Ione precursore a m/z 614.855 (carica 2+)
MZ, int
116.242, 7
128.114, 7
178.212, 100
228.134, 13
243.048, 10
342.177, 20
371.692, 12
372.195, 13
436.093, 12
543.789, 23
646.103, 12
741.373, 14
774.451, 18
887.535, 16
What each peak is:
m/z 774.451: y6+
m/z 887.535: y7+ +L
m/z 228.134: b2+ +IN
m/z 342.177: b3+ +N
Assignment: INNLNK[GG]SALK
Probability correct: 85%
Other contenders: INNLNKSALK[GG] [5%]
Chemical formula: C52H93N17O17; Calculated mass: 1227.6935 Da; Bond coverage: 3 of 9; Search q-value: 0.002; From protein: KIF-binding protein (KIFBP, Q96EK5); Protein positions: 506-515; Species: Homo sapiens; Measured neutral mass: 1227.695 Da

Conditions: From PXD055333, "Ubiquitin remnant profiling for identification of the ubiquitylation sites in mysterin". Organism(s): Homo sapiens. Experimental condition: strain: HEK293T; material: cells; genotype: mysterin wild type overexpression; extract: K-ε-GG ubiquitin remnant peptide enrichment. The digestion used trypsin. The fragmentation method was HCD, and the measurements were made on Orbitrap Fusion Lumos.